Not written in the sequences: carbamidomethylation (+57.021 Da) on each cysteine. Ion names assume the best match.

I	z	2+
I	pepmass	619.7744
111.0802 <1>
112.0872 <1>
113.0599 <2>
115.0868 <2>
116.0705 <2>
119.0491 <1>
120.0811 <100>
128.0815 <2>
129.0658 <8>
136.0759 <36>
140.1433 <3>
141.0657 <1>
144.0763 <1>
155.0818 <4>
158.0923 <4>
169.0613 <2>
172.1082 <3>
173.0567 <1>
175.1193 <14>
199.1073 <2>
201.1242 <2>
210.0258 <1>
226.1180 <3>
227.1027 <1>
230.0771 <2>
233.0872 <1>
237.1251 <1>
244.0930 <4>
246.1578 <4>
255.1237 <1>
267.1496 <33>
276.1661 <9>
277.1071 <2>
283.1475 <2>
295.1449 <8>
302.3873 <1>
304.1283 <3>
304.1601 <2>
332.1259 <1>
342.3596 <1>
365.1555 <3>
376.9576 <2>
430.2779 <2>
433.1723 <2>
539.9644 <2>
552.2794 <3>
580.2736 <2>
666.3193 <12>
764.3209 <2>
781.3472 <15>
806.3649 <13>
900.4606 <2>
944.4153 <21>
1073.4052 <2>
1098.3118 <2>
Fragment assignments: 175.1193 -> y1+ | 304.1601 -> y2+ | 580.2736 -> y4+ | 806.3649 -> y6+ | 169.0613 -> b2+ | 332.1259 -> b3+ | 433.1723 -> b4+ | 158.0923 -> y1-NH3+ | 141.0657 -> a2+ | 304.1283 -> a3+ | 199.1073 -> internal-TP | 227.1027 -> internal-PE | 112.0872 -> imm(R-NH3) | 120.0811 -> imm(F) | 136.0759 -> imm(Y)
Rank 1: [Gln->pyro-Glu]-QGYTPEEFER
Probability correct: 90%
Molecular formula: C55H75N13O20 | Calculated monoisotopic mass: 1237.5251 Da | Precursor error: +7.4 ppm | Intensity explained: 52% | Bonds covered: 6 of 9 | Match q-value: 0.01 | Precursor neutral mass: 1237.534 Da | Stretches of unproven order: Q1-G2, P5-E6, E7-F8

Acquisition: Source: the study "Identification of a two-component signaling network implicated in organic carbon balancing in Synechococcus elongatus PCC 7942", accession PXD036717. The specimen is from Synechococcus elongatus PCC 7942 = FACHB-805. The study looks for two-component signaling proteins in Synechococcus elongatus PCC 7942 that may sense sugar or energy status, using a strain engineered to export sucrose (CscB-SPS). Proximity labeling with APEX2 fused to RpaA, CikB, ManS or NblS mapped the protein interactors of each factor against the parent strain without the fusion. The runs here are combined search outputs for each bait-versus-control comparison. Protease: trypsin. For these measurements the instrument was Q Exactive. Processing: isotope clusters collapsed and converted to charge 1; other peaks left as measured.